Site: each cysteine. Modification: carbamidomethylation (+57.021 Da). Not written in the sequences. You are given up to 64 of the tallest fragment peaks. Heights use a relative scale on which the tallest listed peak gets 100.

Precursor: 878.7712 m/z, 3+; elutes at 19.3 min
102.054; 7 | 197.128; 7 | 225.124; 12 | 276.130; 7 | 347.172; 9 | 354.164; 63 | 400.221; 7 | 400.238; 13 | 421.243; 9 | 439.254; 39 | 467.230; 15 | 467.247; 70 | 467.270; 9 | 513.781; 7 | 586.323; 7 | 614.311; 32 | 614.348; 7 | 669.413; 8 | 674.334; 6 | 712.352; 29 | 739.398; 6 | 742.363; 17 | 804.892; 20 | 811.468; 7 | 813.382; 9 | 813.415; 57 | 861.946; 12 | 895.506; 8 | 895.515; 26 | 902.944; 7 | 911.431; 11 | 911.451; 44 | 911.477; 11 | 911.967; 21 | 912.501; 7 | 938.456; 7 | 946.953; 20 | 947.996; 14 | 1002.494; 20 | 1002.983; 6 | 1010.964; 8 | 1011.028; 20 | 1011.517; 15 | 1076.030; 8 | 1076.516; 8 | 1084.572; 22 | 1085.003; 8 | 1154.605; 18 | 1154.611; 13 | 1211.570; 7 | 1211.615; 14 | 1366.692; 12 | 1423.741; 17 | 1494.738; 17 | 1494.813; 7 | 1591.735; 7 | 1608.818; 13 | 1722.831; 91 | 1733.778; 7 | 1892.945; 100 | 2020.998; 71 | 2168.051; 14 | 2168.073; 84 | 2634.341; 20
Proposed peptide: [Gln->pyro-Glu]-QLEIFQAVNNAGPDQMPELRPGAR (very strong)
Mass error: -3.9 ppm
Share of listed intensity explained: 72%
Cleavages seen: 16 of 23
Protein match: Lipoprotein (YA0595_08195, A0AAW4DXC6)
Protein positions: 215-238
Fragment ions: [(102.054, "imm(E)"), (197.128, "a2"), (225.124, "b2"), (347.172, "internal-FQA"), (354.164, "b3"), (400.238, "y4"), (439.254, "y8-H2O 2+"), (467.247, "b4"), (513.781, "y9 2+"), (586.323, "a5"), (614.311, "b5"), (669.413, "y6"), (712.352, "y13 2+"), (742.363, "b6"), (804.892, "y15 2+"), (813.415, "b7"), (895.515, "y8"), (902.944, "y17-NH3 2+"), (911.451, "y17 2+"), (938.456, "y18-NH3 2+"), (1002.494, "y19-NH3 2+"), (1076.030, "y20-NH3 2+"), (1154.611, "y10"), (1211.615, "b11"), (1366.692, "y12"), (1494.738, "y14"), (1591.735, "b15-NH3"), (1608.818, "y15"), (1722.831, "y16"), (1892.945, "y18"), (2020.998, "y19"), (2168.073, "y20")]

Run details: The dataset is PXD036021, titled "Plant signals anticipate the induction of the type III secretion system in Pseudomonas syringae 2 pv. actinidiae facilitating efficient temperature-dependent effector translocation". The sample analysed here came from Pseudomonas syringae. The protease here was trypsin. Instrument of acquisition: TripleTOF 5600.